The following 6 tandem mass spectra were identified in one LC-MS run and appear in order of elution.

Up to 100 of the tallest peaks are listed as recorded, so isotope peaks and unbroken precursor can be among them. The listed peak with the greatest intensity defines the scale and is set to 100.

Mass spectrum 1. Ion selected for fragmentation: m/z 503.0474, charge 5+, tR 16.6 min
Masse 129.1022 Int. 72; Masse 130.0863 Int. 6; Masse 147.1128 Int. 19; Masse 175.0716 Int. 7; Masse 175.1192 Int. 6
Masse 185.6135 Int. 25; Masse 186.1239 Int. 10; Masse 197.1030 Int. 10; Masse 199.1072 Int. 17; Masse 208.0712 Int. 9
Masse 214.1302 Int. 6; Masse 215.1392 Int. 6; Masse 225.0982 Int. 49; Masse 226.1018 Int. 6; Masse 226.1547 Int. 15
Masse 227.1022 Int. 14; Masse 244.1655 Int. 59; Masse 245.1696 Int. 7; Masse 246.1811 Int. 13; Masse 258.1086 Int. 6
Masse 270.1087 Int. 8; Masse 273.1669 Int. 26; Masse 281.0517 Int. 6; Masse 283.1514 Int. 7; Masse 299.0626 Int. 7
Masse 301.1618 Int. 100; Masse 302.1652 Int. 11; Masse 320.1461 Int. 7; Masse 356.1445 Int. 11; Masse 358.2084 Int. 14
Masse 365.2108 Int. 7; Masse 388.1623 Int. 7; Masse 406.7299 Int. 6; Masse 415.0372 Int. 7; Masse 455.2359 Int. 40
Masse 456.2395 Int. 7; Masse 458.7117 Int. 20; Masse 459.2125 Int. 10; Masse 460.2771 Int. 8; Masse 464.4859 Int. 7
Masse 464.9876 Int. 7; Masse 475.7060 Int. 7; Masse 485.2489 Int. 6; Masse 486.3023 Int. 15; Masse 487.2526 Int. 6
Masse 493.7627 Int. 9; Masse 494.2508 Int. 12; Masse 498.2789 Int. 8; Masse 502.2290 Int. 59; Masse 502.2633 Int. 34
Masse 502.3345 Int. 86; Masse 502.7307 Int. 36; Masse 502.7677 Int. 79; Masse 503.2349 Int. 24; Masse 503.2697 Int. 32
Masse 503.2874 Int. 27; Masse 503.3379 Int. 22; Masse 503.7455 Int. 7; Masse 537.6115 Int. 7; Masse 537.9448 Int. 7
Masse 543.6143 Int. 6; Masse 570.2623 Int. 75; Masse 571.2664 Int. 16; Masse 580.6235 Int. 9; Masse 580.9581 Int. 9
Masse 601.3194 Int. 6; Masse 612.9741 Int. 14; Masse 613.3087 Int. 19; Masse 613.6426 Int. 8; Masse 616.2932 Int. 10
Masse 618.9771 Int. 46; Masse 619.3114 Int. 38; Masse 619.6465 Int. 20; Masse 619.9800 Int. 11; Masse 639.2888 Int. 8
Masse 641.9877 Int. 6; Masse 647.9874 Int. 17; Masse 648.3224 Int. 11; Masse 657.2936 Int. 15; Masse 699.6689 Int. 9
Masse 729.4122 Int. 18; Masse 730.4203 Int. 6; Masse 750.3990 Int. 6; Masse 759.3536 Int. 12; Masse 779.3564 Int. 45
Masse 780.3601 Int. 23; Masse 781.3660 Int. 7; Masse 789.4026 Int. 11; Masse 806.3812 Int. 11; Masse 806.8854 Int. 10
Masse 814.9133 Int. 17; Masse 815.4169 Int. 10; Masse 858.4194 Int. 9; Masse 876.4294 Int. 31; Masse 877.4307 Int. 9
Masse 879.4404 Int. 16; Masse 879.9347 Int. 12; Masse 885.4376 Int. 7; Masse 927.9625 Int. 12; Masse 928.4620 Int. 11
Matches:
* RGSPGDSPEENKERVEEEGGKPK (confidence 99%)
Backbone bonds with an ion: 11 of 22 | Order not shown by the fragments: R1-G2, P4-G5, N11-E18, G19-K21
Fragment matches: 147.1128 = y1, 244.1655 = y2, 486.3023 = y5, 750.3990 = y13++, 814.9133 = y14++, 543.6143 = y14+++, 879.4404 = y15++, 927.9625 = y16++, 618.9771 = y16+++, 647.9874 = y17+++, 214.1302 = b2, 301.1618 = b3, 455.2359 = b5, 570.2623 = b6, 657.2936 = b7, 129.1022 = y1-H2O, 130.0863 = y1-NH3, 226.1547 = y2-H2O, 197.1030 = b2-NH3, 283.1514 = b3-H2O, 639.2888 = b7-H2O, 320.1461 = b7-H2O++, 273.1669 = a3, 186.1239 = int GK, 199.1072 = int PE-CO, 227.1022 = int PE, 270.1087 = int PGD, 356.1445 = int PEE, 245.1696 = y2 isotope, 302.1652 = b3 isotope, 456.2395 = b5 isotope, 571.2664 = b6 isotope, 619.3114 = y16+++ isotope, 619.6465 = y16+++ 2nd isotope, 619.9800 = y16+++ 3rd isotope, 648.3224 = y17+++ isotope, 815.4169 = y14++ isotope, 879.9347 = y15++ isotope, 928.4620 = y16++ isotope

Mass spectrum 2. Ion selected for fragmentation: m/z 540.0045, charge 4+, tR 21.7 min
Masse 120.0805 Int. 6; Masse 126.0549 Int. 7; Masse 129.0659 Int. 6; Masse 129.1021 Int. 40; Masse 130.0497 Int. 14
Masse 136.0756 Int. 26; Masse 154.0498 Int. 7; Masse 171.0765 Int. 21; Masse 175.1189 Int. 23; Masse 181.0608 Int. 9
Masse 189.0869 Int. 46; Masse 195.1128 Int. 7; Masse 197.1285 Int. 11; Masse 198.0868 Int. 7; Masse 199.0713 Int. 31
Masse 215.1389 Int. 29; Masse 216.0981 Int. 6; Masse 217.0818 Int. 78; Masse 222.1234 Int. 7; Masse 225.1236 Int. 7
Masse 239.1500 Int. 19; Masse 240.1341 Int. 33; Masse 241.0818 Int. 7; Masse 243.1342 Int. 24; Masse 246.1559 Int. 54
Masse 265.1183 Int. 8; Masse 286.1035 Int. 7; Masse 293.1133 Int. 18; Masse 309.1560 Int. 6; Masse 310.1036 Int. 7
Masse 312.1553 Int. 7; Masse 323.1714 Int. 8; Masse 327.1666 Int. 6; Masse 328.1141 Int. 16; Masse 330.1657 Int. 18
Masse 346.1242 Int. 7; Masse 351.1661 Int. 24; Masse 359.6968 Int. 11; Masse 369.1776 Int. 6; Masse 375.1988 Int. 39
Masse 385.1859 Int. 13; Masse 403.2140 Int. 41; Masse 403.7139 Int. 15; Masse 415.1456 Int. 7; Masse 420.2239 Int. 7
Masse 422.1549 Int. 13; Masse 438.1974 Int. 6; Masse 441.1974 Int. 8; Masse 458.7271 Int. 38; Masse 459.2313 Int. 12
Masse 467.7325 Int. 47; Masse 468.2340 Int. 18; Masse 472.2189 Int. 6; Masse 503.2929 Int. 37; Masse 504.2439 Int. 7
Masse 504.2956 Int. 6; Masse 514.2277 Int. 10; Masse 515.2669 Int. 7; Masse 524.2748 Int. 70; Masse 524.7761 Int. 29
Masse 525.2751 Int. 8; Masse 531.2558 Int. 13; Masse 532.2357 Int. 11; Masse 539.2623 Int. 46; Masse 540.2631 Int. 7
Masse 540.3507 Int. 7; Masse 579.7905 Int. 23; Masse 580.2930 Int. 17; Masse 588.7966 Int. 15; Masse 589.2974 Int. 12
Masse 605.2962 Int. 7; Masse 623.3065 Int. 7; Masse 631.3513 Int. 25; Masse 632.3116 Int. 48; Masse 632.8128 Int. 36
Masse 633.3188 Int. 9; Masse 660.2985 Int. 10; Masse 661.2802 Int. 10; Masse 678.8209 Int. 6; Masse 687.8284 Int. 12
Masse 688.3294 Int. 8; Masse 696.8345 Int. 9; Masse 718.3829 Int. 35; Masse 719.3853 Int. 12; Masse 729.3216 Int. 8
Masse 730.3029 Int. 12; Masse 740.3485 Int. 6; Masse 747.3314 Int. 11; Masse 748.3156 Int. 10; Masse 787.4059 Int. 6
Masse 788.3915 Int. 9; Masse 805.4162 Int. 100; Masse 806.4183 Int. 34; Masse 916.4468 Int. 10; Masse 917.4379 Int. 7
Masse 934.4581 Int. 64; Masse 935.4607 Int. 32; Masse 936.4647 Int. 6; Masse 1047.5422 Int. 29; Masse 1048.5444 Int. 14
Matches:
* QKYEESQ(+0.98)SELESSQKEAR (confidence 99%)
Backbone bonds with an ion: 14 of 17 | Order not shown by the fragments: Q1-Y3
Fragment matches: 175.1189 = y1, 246.1559 = y2, 375.1988 = y3, 503.2929 = y4, 631.3513 = y5, 718.3829 = y6, 359.6968 = y6++, 240.1341 = y6+++, 805.4162 = y7, 403.2140 = y7++, 934.4581 = y8, 467.7325 = y8++, 312.1553 = y8+++, 1047.5422 = y9, 524.2748 = y9++, 588.7966 = y10++, 632.3116 = y11++, 696.8345 = y12++, 740.3485 = y13++, 420.2239 = b3, 787.4059 = y7-H2O, 788.3915 = y7-NH3, 916.4468 = y8-H2O, 917.4379 = y8-NH3, 458.7271 = y8-H2O++, 515.2669 = y9-H2O++, 579.7905 = y10-H2O++, 623.3065 = y11-H2O++, 687.8284 = y12-H2O++, 239.1500 = b2-H2O, 120.0805 = b2-H2O++, 531.2558 = b4-H2O, 532.2357 = b4-NH3, 660.2985 = b5-H2O, 661.2802 = b5-NH3, 747.3314 = b6-H2O, 748.3156 = b6-NH3, 189.0869 = int ES-CO, 198.0868 = int SQ-H2O, 199.0713 = int ES-H2O, 215.1389 = int EL-CO, 216.0981 = int SQ, 217.0818 = int ES, 225.1236 = int EL-H2O, 243.1342 = int EL, 265.1183 = int YE-CO, 293.1133 = int YE, 328.1141 = int EES-H2O, 330.1657 = int SEL, 346.1242 = int EES, 422.1549 = int YEE, 136.0756 = immonium Y, 403.7139 = y7++ isotope, 459.2313 = y8-H2O++ isotope, 468.2340 = y8++ isotope, 504.2956 = y4 isotope, 524.7761 = y9++ isotope, 525.2751 = y9++ 2nd isotope, 580.2930 = y10-H2O++ isotope, 589.2974 = y10++ isotope, 632.8128 = y11++ isotope, 633.3188 = y11++ 2nd isotope, 688.3294 = y12-H2O++ isotope, 719.3853 = y6 isotope, 806.4183 = y7 isotope, 935.4607 = y8 isotope, 936.4647 = y8 2nd isotope, 1048.5444 = y9 isotope

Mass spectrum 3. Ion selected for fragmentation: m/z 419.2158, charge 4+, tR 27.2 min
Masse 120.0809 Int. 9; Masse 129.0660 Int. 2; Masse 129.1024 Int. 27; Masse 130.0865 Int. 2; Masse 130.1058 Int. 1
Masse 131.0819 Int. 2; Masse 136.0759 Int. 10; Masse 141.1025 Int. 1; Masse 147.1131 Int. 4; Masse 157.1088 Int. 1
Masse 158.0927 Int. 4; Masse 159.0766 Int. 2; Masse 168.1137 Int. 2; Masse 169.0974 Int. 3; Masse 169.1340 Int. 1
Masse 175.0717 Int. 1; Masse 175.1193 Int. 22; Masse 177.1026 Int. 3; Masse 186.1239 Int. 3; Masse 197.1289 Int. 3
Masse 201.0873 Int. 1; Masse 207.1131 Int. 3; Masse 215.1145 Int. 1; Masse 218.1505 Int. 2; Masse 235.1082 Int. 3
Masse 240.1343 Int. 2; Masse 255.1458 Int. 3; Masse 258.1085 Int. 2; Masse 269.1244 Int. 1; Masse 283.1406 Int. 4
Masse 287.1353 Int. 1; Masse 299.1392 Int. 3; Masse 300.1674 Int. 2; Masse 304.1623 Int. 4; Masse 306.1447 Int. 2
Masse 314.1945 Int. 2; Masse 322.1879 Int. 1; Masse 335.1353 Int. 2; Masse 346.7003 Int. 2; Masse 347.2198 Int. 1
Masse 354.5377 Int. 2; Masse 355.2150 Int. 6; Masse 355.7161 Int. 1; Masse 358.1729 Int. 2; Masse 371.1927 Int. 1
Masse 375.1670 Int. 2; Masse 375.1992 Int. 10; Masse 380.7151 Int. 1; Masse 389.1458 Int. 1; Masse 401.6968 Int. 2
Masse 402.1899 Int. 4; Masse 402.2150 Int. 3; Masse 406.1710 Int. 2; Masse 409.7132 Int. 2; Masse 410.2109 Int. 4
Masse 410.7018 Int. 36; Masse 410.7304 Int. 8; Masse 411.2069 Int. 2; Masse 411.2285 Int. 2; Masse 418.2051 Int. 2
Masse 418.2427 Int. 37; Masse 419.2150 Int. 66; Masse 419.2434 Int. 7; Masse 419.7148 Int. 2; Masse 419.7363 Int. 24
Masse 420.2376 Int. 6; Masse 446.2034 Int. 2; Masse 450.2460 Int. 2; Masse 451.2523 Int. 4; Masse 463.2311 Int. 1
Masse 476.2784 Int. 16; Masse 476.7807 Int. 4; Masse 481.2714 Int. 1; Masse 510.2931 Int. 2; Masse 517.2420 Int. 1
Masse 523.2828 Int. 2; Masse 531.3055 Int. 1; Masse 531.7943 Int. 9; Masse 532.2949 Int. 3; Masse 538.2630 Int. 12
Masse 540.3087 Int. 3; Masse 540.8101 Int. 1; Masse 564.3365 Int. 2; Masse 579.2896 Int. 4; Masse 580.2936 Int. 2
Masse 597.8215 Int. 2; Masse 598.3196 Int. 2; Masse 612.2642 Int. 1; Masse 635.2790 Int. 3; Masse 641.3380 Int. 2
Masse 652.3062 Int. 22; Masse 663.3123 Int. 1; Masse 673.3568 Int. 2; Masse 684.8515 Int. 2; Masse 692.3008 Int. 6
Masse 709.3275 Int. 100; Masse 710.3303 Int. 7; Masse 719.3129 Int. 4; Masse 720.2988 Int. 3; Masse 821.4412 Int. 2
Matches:
* TGFSSDQIEQLHRR (confidence 99%)
Backbone bonds with an ion: 8 of 13 | Order not shown by the fragments: T1-G2, I8-E9, Q10-R13
Fragment matches: 175.1193 = y1, 355.2150 = y5++, 476.2784 = y7++, 540.3087 = y8++, 597.8215 = y9++, 641.3380 = y10++, 684.8515 = y11++, 159.0766 = b2, 306.1447 = b3, 157.1088 = y1-H2O, 158.0927 = y1-NH3, 314.1945 = y2-NH3, 451.2523 = y3-NH3, 564.3365 = y4-NH3, 346.7003 = y5-NH3++, 821.4412 = y6-NH3, 410.7304 = y6-H2O++, 531.3055 = y8-H2O++, 531.7943 = y8-NH3++, 375.1670 = b4-H2O, 663.3123 = b12-H2O++, 131.0819 = a2, 419.2150 = parent++++, 371.1927 = int QIE, 120.0809 = immonium F, 355.7161 = y5++ isotope, 411.2285 = y6-H2O++ isotope, 476.7807 = y7++ isotope, 532.2949 = y8-NH3++ isotope, 540.8101 = y8++ isotope, 598.3196 = y9++ isotope

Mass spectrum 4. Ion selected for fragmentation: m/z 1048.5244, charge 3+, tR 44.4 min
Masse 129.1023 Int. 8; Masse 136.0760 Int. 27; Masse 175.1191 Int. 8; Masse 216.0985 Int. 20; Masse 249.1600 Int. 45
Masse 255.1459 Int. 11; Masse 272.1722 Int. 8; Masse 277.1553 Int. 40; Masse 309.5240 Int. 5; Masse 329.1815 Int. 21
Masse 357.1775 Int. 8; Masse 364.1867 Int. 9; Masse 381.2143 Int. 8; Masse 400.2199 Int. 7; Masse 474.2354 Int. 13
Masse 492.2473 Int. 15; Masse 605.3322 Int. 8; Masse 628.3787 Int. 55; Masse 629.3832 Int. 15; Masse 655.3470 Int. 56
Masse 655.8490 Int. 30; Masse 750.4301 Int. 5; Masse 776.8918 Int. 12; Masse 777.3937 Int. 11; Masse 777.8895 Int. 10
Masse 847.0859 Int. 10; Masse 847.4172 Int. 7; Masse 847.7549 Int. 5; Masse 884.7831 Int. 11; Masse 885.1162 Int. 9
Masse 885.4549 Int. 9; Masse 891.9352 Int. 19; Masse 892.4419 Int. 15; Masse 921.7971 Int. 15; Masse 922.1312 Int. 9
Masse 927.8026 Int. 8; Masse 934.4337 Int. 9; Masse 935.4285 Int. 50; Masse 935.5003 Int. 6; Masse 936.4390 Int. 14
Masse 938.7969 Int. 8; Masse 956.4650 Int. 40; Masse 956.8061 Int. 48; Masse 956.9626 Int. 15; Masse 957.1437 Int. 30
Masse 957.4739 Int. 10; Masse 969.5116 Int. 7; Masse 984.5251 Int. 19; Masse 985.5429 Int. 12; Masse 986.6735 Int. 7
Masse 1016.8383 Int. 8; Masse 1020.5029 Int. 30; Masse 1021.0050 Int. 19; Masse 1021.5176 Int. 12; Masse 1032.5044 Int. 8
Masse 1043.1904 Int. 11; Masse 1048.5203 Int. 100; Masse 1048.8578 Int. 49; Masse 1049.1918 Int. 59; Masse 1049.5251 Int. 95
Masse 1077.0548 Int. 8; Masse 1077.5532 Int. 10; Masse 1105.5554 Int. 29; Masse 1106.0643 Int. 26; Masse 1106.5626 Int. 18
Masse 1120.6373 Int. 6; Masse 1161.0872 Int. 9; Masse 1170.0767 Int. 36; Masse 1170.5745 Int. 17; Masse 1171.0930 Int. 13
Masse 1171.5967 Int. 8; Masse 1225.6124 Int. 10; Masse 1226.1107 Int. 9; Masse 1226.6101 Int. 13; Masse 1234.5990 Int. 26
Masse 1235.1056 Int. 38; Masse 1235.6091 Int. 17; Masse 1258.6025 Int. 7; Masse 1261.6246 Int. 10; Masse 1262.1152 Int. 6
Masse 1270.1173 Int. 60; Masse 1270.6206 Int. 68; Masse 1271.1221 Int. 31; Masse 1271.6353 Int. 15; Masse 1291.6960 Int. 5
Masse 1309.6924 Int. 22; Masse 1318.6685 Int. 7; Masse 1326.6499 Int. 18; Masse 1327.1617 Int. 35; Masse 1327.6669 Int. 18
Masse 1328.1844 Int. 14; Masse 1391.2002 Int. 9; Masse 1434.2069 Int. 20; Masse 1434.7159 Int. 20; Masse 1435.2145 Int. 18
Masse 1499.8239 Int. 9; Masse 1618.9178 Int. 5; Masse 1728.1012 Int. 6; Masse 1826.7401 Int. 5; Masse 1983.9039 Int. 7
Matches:
* YLSQLAEEGLKETEGADSPRPEDSGIVPR (confidence 99%)
Backbone bonds with an ion: 17 of 28 | Order not shown by the fragments: Y1-L2, T13-E14, G15-D17, S18-R20, P21-D23, S24-V27
Fragment matches: 175.1191 = y1, 272.1722 = y2, 628.3787 = y6, 969.5116 = y9, 1309.6924 = y12, 655.3470 = y12++, 776.8918 = y15++, 891.9352 = y17++, 956.4650 = y18++, 1020.5029 = y19++, 1077.0548 = y20++, 1105.5554 = y21++, 1170.0767 = y22++, 1234.5990 = y23++, 1270.1173 = y24++, 1326.6499 = y25++, 1434.2069 = y27++, 277.1553 = b2, 364.1867 = b3, 492.2473 = b4, 605.3322 = b5, 1258.6025 = b23++, 255.1459 = y2-NH3, 1161.0872 = y22-H2O++, 1225.6124 = y23-H2O++, 474.2354 = b4-H2O, 249.1600 = a2, 1048.5203 = parent+++, 216.0985 = int SQ, 329.1815 = int LSQ, 400.2199 = int SQLA, 136.0760 = immonium Y, 629.3832 = y6 isotope, 655.8490 = y12++ isotope, 777.3937 = y15++ isotope, 777.8895 = y15++ 2nd isotope, 892.4419 = y17++ isotope, 956.9626 = y18++ isotope, 1021.0050 = y19++ isotope, 1048.8578 = parent+++ isotope, 1049.1918 = parent+++ 2nd isotope, 1049.5251 = parent+++ 3rd isotope, 1077.5532 = y20++ isotope, 1106.0643 = y21++ isotope, 1106.5626 = y21++ 2nd isotope, 1170.5745 = y22++ isotope, 1226.1107 = y23-H2O++ isotope, 1226.6101 = y23-H2O++ 2nd isotope, 1235.1056 = y23++ isotope, 1235.6091 = y23++ 2nd isotope, 1270.6206 = y24++ isotope, 1271.1221 = y24++ 2nd isotope, 1327.1617 = y25++ isotope, 1327.6669 = y25++ 2nd isotope, 1434.7159 = y27++ isotope, 1435.2145 = y27++ 2nd isotope

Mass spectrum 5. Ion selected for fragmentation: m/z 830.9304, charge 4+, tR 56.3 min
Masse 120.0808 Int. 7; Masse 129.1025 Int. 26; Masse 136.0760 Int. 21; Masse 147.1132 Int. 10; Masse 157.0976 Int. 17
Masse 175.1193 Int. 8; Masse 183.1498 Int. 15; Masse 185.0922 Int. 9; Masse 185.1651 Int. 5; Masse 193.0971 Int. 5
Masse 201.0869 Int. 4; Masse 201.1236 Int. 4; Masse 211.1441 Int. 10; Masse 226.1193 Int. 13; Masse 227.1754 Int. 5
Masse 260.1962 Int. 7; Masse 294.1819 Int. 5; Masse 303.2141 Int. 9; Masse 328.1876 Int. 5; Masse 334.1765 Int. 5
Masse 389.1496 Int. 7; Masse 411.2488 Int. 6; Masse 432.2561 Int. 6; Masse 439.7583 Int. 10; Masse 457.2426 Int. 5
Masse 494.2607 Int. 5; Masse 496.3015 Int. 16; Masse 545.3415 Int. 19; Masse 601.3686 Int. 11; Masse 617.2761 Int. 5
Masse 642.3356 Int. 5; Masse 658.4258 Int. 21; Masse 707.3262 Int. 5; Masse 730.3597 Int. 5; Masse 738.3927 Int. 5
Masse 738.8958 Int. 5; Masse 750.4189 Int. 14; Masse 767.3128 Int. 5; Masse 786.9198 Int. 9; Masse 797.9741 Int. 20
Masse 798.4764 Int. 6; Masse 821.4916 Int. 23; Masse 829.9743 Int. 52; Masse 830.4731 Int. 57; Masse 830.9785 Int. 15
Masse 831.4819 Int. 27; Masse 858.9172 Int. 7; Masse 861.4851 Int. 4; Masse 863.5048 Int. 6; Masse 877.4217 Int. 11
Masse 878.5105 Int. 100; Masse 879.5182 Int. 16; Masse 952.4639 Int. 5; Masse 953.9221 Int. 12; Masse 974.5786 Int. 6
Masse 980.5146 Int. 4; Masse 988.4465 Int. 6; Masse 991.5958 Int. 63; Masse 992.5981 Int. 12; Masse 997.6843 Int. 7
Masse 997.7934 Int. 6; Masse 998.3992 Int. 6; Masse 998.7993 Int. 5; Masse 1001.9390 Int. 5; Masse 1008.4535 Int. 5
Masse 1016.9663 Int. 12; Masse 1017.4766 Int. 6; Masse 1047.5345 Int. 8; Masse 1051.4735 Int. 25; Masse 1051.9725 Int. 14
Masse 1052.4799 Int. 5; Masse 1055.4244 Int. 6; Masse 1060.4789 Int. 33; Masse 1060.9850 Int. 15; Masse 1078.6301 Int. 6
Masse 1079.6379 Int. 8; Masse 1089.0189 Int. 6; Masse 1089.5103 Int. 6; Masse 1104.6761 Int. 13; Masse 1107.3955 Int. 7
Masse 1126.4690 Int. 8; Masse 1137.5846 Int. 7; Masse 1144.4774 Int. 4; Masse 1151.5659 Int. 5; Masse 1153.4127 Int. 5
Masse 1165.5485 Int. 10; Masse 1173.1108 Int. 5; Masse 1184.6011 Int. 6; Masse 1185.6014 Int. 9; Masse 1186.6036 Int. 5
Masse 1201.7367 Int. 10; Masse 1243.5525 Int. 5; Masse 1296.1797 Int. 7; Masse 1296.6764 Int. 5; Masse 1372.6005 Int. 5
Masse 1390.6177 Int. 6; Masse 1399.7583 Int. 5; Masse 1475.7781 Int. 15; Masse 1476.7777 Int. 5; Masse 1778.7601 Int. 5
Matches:
* VNKDC(+57.02)IFVAWDRPDSDGGSPIIGYLIERK (confidence 99%)
Backbone bonds with an ion: 19 of 28 | Order not shown by the fragments: V1-D4, W10-D14, S15-G17
Fragment matches: 147.1132 = y1, 303.2141 = y2, 432.2561 = y3, 545.3415 = y4, 658.4258 = y5, 821.4916 = y6, 411.2488 = y6++, 878.5105 = y7, 439.7583 = y7++, 991.5958 = y8, 496.3015 = y8++, 1104.6761 = y9, 1201.7367 = y10, 601.3686 = y10++, 1137.5846 = y20++, 1173.1108 = y21++, 1296.1797 = y23++, 457.2426 = b4, 617.2761 = b5, 730.3597 = b6, 877.4217 = b7, 1047.5345 = b9, 858.9172 = b14++, 988.4465 = b17++, 1016.9663 = b18++, 1060.4789 = b19++, 707.3262 = b19+++, 1165.5485 = b21++, 129.1025 = y1-H2O, 861.4851 = y7-NH3, 974.5786 = y8-NH3, 750.4189 = y14-H2O++, 1008.4535 = b18-NH3++, 1051.4735 = b19-H2O++, 157.0976 = int SP-CO, 183.1498 = int PI-CO, 185.0922 = int SP, 211.1441 = int PI, 227.1754 = int II, 334.1765 = int IGY, 389.1496 = int DC(+57.02)I, 120.0808 = immonium F, 136.0760 = immonium Y, 879.5182 = y7 isotope, 992.5981 = y8 isotope, 1017.4766 = b18++ isotope, 1051.9725 = b19-H2O++ isotope, 1052.4799 = b19-H2O++ 2nd isotope, 1060.9850 = b19++ isotope, 1296.6764 = y23++ isotope

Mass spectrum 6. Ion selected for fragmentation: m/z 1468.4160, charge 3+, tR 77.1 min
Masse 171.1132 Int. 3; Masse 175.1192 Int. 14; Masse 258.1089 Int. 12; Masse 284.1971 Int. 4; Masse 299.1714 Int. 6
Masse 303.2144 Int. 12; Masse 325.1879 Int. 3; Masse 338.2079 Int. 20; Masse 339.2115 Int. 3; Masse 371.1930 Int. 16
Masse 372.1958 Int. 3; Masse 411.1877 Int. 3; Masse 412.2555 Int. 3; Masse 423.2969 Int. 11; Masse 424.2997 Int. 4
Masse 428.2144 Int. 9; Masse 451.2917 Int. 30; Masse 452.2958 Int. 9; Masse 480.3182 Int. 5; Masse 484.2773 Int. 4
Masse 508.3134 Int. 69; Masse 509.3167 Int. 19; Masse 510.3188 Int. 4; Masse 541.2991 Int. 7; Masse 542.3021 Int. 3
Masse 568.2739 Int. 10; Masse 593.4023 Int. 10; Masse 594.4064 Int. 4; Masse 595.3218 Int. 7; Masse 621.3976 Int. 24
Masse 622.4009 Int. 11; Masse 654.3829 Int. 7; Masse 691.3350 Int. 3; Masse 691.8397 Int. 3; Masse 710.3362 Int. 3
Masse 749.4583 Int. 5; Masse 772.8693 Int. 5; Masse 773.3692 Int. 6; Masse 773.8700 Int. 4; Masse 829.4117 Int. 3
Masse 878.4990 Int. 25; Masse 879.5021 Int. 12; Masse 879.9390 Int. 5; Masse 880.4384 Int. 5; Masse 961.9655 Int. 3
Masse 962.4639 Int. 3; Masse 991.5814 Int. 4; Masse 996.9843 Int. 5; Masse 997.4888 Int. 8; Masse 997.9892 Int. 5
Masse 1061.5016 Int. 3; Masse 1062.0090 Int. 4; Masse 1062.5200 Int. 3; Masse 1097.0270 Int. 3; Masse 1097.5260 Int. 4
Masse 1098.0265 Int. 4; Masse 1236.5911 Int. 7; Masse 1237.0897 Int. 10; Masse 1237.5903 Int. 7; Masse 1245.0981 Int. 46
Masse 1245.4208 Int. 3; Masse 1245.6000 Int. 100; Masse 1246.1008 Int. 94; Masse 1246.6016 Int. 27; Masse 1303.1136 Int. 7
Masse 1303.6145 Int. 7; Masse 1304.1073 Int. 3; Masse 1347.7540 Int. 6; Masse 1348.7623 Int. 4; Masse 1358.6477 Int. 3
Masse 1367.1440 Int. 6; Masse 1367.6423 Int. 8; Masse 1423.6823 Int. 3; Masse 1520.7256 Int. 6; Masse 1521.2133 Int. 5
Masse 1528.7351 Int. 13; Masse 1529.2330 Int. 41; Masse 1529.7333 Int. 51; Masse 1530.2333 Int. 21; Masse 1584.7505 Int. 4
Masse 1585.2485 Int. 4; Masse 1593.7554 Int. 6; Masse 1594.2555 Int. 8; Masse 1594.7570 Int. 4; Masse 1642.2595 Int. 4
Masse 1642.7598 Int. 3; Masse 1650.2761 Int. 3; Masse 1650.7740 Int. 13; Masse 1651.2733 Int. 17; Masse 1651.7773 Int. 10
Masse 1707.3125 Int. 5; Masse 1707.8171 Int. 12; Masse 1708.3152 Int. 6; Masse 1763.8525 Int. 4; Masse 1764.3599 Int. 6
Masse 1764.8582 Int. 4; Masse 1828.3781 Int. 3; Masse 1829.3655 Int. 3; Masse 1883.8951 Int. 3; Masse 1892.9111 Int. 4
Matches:
* (-17.03)-QILLGIQELLNEPNIQDPAQAEAYTIYC(+57.02)QNRVEYEKR (confidence 99%)
Backbone bonds with an ion: 20 of 36 | Order not shown by the fragments: Q1-L3, N11-E12, P13-D17, P18-Q20, A23-Y24, C28-E33, Y34-E35
Fragment matches: 175.1192 = y1, 303.2144 = y2, 595.3218 = y4, 691.3350 = y10++, 772.8693 = y11++, 829.4117 = y12++, 879.9390 = y13++, 996.9843 = y15++, 1061.5016 = y16++, 1097.0270 = y17++, 1245.0981 = y20++, 1528.7351 = y25++, 1650.2761 = y27++, 338.2079 = b3, 451.2917 = b4, 508.3134 = b5, 621.3976 = b6, 749.4583 = b7, 878.4990 = b8, 991.5814 = b9, 1347.7540 = b12, 1236.5911 = y20-NH3++, 1584.7505 = y26-NH3++, 423.2969 = a4, 480.3182 = a5, 593.4023 = a6, 171.1132 = int LG, 258.1089 = int QE, 284.1971 = int LLG, 299.1714 = int GIQ, 325.1879 = int PNI, 371.1930 = int IQE, 412.2555 = int LGIQ, 428.2144 = int GIQE, 484.2773 = int IQEL, 568.2739 = int PNIQD, 339.2115 = b3 isotope, 372.1958 = int IQE isotope, 424.2997 = a4 isotope, 452.2958 = b4 isotope, 509.3167 = b5 isotope, 510.3188 = b5 2nd isotope, 594.4064 = a6 isotope, 622.4009 = b6 isotope, 691.8397 = y10++ isotope, 773.3692 = y11++ isotope, 773.8700 = y11++ 2nd isotope, 879.5021 = b8 isotope, 880.4384 = y13++ isotope, 997.4888 = y15++ isotope, 997.9892 = y15++ 2nd isotope, 1062.0090 = y16++ isotope, 1062.5200 = y16++ 2nd isotope, 1097.5260 = y17++ isotope, 1098.0265 = y17++ 2nd isotope, 1237.0897 = y20-NH3++ isotope, 1237.5903 = y20-NH3++ 2nd isotope, 1245.6000 = y20++ isotope, 1246.1008 = y20++ 2nd isotope, 1246.6016 = y20++ 3rd isotope, 1348.7623 = b12 isotope, 1529.2330 = y25++ isotope, 1529.7333 = y25++ 2nd isotope, 1530.2333 = y25++ 3rd isotope, 1585.2485 = y26-NH3++ isotope

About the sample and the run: Taxon: Homo sapiens. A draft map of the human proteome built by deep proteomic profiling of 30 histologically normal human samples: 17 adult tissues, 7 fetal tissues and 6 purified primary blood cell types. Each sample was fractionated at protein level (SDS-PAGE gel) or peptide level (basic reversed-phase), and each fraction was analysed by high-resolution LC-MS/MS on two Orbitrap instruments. Experimental condition: clinical group: histologically normal; time: fetal; material: heart; extract: basic reversed-phase peptide fractionation; method: basic reversed-phase fractionation, LTQ Orbitrap Elite; fraction: 20. The protein sample was treated with trypsin for digestion. Ion dissociation was performed by HCD.